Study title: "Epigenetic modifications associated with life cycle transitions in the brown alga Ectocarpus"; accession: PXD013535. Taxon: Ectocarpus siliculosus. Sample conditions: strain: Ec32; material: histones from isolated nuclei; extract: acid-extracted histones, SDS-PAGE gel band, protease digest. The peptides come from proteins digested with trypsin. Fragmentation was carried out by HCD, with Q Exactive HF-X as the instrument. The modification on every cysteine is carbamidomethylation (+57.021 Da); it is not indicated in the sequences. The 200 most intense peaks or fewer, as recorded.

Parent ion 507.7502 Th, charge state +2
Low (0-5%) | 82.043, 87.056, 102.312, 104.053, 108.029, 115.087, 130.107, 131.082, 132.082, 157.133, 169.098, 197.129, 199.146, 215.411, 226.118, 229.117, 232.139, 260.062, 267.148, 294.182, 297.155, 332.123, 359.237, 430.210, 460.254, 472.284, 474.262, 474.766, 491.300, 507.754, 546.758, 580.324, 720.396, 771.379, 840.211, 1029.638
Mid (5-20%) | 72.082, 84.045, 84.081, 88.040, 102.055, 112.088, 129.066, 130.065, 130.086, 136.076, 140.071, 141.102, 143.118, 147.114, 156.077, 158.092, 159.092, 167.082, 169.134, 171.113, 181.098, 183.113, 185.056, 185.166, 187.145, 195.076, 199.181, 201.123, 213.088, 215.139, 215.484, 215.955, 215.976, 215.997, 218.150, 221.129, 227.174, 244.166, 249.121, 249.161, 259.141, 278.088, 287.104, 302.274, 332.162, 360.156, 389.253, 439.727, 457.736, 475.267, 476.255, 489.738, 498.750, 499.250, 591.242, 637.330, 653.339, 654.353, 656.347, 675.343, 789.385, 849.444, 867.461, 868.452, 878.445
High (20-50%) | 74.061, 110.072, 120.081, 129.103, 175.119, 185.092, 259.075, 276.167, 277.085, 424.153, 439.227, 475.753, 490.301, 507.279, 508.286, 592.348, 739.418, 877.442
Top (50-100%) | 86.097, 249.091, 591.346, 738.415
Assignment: M(+15.99)EFTTITR - 0.99
Molecular formula: C43H71N11O15S
Theoretical neutral mass: 1013.4852 Da
Share of listed intensity explained: 54%
Source protein: Proteasome subunit alpha type (Esi_0056_0116, D8LQ20)
Position in protein: 210-217
Organism: Ectocarpus siliculosus
Fragment annotation:
mz,ion
74.061,imm(T)
84.045,imm(E-H2O)
86.097,imm(L/I)
102.055,imm(E)
104.053,imm(M)
112.088,imm(R-NH3)
120.081,imm(F)
158.092,y1-NH3
175.119,y1
187.145,int(TI-CO)
197.129,int(TI-H2O)
213.088,b2-CH4SO
215.139,int(TI)
249.091,a2
259.075,b2-H2O
259.141,y2-NH3
276.167,y2
277.085,b2
278.088,b2 13C
360.156,b3-CH4SO
389.253,y3
424.153,b3
472.284,y4-H2O
475.753,parent-CH4SO++
476.255,parent-CH4SO++ 13C
490.301,y4
491.300,y4 13C
498.750,parent-H2O++
499.250,parent-H2O++ 13C
507.754,parent++
591.346,y5
592.348,y5 13C
720.396,y6-H2O
738.415,y6
739.418,y6 13C
849.444,y7-H2O
867.461,y7